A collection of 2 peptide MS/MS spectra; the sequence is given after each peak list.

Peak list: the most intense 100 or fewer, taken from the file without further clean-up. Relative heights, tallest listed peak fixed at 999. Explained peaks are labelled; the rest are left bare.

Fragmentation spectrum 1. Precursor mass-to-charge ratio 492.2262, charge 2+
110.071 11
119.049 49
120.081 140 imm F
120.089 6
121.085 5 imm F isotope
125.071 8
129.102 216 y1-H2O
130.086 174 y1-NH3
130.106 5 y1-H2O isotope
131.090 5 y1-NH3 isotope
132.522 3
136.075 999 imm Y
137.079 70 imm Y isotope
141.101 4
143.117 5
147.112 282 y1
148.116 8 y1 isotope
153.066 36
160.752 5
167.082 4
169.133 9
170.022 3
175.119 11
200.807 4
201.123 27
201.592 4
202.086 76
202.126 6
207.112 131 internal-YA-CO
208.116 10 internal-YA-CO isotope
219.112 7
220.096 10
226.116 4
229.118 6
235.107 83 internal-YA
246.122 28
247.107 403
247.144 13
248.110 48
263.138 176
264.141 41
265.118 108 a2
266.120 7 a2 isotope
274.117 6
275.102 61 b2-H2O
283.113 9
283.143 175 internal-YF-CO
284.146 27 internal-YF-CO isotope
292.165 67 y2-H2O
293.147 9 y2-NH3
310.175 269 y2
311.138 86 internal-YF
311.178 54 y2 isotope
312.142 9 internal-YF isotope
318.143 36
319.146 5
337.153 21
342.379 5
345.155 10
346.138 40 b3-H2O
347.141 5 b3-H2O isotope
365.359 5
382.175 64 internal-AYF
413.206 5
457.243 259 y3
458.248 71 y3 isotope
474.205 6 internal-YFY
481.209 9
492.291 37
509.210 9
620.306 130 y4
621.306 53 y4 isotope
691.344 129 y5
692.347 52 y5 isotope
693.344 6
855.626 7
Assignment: Q[Deamidated]YAYFYK
Match probability: 0.95
Chemical formula: C50H62N8O13 | Calculated monoisotopic mass: 982.4436 Da | Intensity explained: 76% | Measured neutral mass: 982.438 Da

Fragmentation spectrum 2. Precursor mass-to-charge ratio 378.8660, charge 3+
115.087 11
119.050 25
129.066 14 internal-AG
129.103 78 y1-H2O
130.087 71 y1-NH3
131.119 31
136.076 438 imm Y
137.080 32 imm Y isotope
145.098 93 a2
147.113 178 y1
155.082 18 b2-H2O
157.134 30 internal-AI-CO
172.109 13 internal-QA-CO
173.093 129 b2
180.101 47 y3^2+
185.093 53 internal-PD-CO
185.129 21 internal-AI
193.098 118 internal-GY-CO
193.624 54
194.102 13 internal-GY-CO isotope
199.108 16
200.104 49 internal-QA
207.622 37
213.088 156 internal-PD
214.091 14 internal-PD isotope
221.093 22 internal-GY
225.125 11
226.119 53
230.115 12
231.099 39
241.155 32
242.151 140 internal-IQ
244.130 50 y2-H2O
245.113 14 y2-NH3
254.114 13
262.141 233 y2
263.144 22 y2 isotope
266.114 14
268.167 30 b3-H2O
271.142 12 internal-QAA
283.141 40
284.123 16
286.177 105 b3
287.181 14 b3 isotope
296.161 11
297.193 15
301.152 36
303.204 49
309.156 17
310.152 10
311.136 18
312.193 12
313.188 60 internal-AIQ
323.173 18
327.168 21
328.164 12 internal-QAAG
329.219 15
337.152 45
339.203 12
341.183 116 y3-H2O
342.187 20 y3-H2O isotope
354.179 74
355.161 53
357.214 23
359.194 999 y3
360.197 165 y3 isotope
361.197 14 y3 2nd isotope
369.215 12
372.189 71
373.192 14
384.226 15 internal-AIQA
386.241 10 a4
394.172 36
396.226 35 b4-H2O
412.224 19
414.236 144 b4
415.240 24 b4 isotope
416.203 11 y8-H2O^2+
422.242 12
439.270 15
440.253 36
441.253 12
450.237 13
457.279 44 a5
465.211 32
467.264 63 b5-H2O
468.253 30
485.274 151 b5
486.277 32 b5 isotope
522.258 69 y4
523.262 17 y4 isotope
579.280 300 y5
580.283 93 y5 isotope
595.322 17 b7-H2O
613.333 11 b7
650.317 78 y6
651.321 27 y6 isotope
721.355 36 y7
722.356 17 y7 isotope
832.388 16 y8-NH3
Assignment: TAIQAAGYPDK
Match probability: 0.99
Chemical formula: C50H79N13O17 | Calculated monoisotopic mass: 1133.5717 Da | Intensity explained: 81% | Measured neutral mass: 1133.576 Da

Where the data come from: The biological source of the sample is Homo sapiens. Enzymatic digestion was performed using trypsin. Note that fragmentation was by HCD.